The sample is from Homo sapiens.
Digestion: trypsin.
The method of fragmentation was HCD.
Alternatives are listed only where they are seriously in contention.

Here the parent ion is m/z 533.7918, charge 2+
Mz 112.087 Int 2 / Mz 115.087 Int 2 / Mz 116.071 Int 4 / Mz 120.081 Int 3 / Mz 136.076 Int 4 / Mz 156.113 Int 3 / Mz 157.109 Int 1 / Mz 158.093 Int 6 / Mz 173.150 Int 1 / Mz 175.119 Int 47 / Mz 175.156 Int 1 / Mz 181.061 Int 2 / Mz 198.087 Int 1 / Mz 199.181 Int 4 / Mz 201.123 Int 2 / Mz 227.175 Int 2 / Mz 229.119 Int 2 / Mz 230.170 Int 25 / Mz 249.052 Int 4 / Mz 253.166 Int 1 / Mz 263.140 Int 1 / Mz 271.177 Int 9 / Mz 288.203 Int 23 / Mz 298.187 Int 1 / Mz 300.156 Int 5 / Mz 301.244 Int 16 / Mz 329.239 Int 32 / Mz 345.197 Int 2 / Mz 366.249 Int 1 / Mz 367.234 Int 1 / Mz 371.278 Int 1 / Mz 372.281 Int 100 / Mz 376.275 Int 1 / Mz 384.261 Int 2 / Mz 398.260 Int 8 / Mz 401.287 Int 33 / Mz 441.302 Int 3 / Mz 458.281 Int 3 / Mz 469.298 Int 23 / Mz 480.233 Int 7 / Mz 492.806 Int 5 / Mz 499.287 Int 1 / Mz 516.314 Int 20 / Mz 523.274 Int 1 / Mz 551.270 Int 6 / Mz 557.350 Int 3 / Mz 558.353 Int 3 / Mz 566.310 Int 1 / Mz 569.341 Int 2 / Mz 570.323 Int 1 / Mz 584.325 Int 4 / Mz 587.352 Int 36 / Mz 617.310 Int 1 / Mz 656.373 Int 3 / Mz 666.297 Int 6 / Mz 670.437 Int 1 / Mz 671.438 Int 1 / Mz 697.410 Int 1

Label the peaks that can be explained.
175.119	y1 +R
288.203	y2 +I
401.287	y3 +L
516.314	y4 +D
587.352	y5 +A
329.239	b1 +[+229.1629]-V
480.233	b2 +C[+47.9847]
551.270	b3 +A
666.297	b4 +D
157.109	y1-H2O
158.093	y1-NH3
271.177	y2-NH3
384.261	y3-NH3
499.287	y4-NH3
569.341	y5-H2O
570.323	y5-NH3
301.244	a1
523.274	a3
199.181	int(LI-CO)
201.123	int(DL-CO)
227.175	int(LI)
229.119	int(DL)
300.156	int(ADL)
112.087	imm(R-NH3)
230.170	cleaved tag

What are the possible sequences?
1. [+229.1629]-VC[+47.9847]ADLIR | fairly confident, 90%

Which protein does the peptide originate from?
Small ribosomal subunit protein uS10 (RPS20, P60866), residues 35 to 41.

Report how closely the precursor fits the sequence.
The calculated value is m/z 533.7918, and the resulting error is -0.1 ppm.

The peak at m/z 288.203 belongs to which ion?
What appears at m/z 288.203 is y2, namely the last 2 residues (IR), charge 1+.